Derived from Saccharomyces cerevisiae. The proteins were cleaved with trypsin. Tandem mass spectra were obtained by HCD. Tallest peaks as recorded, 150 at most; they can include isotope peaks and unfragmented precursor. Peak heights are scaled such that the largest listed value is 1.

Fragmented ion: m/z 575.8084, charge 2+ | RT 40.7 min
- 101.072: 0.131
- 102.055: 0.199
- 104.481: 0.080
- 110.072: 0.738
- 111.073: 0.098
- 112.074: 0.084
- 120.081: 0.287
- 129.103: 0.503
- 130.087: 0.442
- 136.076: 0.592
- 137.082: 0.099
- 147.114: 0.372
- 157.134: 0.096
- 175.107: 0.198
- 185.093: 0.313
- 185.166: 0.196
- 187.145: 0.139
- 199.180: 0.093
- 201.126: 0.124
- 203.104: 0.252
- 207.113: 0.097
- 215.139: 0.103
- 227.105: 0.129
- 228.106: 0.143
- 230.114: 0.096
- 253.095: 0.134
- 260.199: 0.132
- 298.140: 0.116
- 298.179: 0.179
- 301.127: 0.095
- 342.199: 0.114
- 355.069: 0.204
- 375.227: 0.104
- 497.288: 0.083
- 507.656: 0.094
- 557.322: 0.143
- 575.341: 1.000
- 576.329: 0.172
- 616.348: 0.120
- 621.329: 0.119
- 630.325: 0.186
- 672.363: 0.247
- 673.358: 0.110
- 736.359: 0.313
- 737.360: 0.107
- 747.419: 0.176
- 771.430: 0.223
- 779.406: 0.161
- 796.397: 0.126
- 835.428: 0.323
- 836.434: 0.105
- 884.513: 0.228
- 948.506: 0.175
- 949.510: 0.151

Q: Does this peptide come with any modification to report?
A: The answer is yes: oxidation on M6.

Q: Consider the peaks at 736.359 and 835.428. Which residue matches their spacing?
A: The residue matching the gap of 99.069 is valine (V), residue mass 99.068.

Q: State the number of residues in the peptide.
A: 10 residues in total.

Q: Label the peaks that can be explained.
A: 129.103 [y1-H2O]; 130.087 [y1-NH3]; 147.114 [y1]; 175.107 [a2]; 185.093 [b2-H2O]; 203.104 [b2]; 260.199 [y2]; 298.179 [b3-H2O]; 375.227 [y3]; 621.329 [y5]; 672.363 [y6-CH4SO]; 736.359 [y6]; 737.360 [y6 isotope]; 771.430 [y7-CH4SO]; 835.428 [y7]; 836.434 [y7 isotope]; 884.513 [y8-CH4SO]; 948.506 [y8]; 949.510 [y8 isotope]

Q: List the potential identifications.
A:
* TTLVDM[Oxidation]VDLK (99%)

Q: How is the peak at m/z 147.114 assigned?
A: What appears at m/z 147.114 is y1, namely the last residue (K), charge 1+.